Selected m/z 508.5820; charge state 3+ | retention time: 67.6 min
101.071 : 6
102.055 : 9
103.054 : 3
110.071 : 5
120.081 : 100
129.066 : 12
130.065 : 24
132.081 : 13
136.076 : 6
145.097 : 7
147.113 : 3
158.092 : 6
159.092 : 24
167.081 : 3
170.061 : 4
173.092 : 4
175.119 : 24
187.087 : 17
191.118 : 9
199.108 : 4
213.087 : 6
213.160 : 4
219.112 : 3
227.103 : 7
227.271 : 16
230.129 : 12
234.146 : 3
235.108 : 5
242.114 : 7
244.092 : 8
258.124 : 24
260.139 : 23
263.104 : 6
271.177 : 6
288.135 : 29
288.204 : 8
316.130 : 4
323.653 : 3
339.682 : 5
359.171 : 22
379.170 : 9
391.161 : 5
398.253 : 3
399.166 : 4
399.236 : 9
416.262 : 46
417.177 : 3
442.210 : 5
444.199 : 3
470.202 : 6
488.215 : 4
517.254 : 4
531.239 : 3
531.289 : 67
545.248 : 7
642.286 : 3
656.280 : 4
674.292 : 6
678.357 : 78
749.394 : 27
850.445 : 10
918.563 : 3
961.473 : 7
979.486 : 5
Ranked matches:
#1 TWAWETAFDQIR [99%]
PTMs: none
Calculated monoisotopic mass: 1522.7205 Da
Precursor error: +2.4 ppm
Matched intensity: 79%
Bonds covered: 10 of 11
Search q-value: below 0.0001
Neutral mass: 1522.724 Da
Residues whose order the peaks leave open: T1-W2
Marked peaks:
- 175.12: y1+
- 288.20: y2+
- 416.26: y3+
- 531.29: y4+
- 678.36: y5+
- 339.68: y5++
- 749.39: y6+
- 850.45: y7+
- 979.49: y8+
- 288.14: b2+
- 359.17: b3+
- 545.25: b4+
- 674.29: b5+
- 158.09: y1-NH3+
- 271.18: y2-NH3+
- 398.25: y3-H2O+
- 399.24: y3-NH3+
- 961.47: y8-H2O+
- 656.28: b5-H2O+
- 260.14: a2+
- 517.25: a4+
- 145.10: internal TA-CO
- 173.09: internal TA
- 191.12: internal AF-CO
- 219.11: internal AF
- 230.13: internal WA-CO
- 235.11: internal FD-CO
- 244.09: internal DQ
- 258.12: internal WA
- 263.10: internal FD
- 316.13: internal WE
- 391.16: internal FDQ
- 399.17: internal WET-H2O
- 417.18: internal WET
- 488.22: internal AWET
- 101.07: imm. Q
- 102.06: imm. E
- 120.08: imm. F
- 159.09: imm. W

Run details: Proteins were subjected to digestion with trypsin. Fragmentation used: HCD.